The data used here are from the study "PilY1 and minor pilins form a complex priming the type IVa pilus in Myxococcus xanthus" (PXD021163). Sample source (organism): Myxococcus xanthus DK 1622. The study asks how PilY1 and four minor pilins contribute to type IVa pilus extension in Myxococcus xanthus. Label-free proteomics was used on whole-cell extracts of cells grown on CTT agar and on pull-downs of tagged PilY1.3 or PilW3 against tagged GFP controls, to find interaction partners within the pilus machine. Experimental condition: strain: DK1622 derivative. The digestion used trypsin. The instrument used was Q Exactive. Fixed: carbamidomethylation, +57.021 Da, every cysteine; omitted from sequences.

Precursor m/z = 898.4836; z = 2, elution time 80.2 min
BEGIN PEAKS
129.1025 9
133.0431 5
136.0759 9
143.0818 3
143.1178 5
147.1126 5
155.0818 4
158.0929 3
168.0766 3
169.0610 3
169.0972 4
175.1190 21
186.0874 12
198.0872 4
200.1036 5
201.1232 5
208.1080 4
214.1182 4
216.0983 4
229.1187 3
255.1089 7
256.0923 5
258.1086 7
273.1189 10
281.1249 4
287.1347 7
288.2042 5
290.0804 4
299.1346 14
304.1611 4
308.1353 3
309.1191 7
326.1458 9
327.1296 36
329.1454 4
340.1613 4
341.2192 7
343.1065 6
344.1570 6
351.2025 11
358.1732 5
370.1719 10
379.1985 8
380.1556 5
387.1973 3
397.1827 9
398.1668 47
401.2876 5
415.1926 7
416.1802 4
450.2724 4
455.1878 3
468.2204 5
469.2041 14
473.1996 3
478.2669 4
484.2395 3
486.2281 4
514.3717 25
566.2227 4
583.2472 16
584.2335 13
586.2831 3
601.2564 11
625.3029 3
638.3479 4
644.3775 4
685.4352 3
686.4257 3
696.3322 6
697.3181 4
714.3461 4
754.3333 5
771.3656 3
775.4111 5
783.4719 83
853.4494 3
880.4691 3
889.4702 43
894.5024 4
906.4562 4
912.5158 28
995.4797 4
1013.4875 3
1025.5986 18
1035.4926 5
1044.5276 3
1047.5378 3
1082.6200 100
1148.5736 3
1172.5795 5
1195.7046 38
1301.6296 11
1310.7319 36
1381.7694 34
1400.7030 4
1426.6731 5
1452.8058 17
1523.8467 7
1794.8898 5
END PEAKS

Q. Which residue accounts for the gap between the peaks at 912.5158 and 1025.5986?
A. Observed 113.0828, residue mass 113.0841, matched to leucine or isoleucine (L/I).

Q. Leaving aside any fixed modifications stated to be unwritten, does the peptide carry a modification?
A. No, none.

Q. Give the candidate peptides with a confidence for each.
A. QGSAAADIGLEPGDIILR
Reliability: 99%
Other candidates: none

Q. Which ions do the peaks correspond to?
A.
  143.08 int. AA
  155.08 int. PG
  158.09 a2
  168.08 b2-H2O
  169.06 b2-NH3
  175.12 y1
  186.09 b2
  198.09 int. GSA-H2O
  201.12 int. DI-CO
  214.12 int. AAA
  216.10 int. GSA
  229.12 int. DI
  255.11 b3-H2O
  256.09 b3-NH3
  258.11 int. AAD
  273.12 b3
  287.13 int. GSAA
  288.20 y2
  326.15 b4-H2O
  327.13 b4-NH3
  329.15 int. AAAD
  344.16 b4
  387.20 a5
  397.18 b5-H2O
  398.17 b5-NH3
  401.29 y3
  415.19 b5
  468.22 b6-H2O
  469.20 b6-NH3
  486.23 b6
  514.37 y4
  583.25 b7-H2O
  584.23 b7-NH3
  601.26 b7
  686.43 y6
  696.33 b8-H2O
  697.32 b8-NH3
  714.35 b8
  754.33 b9-NH3
  771.37 b9
  783.47 y7
  889.47 precursor-H2O++
  894.50 y8-H2O
  912.52 y8
  995.48 b11-H2O
  1013.49 b11
  1025.60 y9
  1082.62 y10
  1195.70 y11
  1310.73 y12
  1381.77 y13
  1452.81 y14
  1523.85 y15

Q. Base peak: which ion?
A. The peak at m/z 1082.6200 belongs to y10, i.e. the last 10 residues (GLEPGDIILR), charge 1+.

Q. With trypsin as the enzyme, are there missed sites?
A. Missed cleavages: none.

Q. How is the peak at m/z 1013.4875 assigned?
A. The ion b11 accounts for m/z 1013.4875: the first 11 residues (QGSAAADIGLE), charge 1+.